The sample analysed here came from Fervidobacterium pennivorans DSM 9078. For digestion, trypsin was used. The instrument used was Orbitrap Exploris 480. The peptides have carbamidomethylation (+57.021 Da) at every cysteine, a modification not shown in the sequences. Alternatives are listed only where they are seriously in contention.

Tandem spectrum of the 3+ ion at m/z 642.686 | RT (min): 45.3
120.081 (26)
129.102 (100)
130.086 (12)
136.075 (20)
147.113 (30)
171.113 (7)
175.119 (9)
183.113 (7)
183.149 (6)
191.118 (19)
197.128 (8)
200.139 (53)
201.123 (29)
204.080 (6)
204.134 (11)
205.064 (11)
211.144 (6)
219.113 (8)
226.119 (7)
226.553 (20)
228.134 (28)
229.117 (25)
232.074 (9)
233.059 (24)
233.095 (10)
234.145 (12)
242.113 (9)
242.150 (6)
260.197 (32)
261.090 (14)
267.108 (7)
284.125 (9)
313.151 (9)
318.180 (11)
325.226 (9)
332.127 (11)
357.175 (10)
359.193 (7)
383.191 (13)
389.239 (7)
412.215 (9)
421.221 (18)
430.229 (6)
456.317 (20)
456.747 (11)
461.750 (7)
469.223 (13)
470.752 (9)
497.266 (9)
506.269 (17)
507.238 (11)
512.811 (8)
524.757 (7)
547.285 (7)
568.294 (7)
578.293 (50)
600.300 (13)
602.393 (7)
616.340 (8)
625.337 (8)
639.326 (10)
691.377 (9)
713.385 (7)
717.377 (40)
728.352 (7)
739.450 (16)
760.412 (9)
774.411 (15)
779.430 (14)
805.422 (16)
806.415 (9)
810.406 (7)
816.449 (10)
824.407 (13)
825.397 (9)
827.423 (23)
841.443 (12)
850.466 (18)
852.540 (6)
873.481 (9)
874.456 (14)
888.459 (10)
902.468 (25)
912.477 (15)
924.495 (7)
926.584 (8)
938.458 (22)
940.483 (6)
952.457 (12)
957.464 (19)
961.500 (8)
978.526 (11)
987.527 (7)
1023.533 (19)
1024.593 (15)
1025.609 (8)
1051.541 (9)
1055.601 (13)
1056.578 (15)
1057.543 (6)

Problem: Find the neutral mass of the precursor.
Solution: 1925.036 Da, obtained as 3 × (m/z − 1.00728).

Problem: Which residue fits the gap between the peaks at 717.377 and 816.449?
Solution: Delta = 99.072; match: valine (V) (residue mass 99.068).

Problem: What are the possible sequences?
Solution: EHVLHPGAVAVVPITSDGK (99%)

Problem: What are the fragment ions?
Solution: 129.10 y1-H2O; 130.09 y1-NH3; 147.11 y1; 204.13 y2; 267.11 b2; 359.19 y7 2+; 412.22 b8-H2O 2+; 421.22 b8 2+; 461.75 b9-H2O 2+; 470.75 b9 2+; 497.27 b10-H2O 2+; 506.27 b10 2+; 507.24 y5; 713.39 b6; 717.38 y7; 816.45 y8; 841.44 b8; 940.48 b9
Probable second peptide in the scan: NEKVEIQAIGAGAVNQASK/3 at m/z 643.01, with 234.15 y2; 547.29 y5; 600.30 b5; 774.41 y8; 902.47 y10; 912.48 b8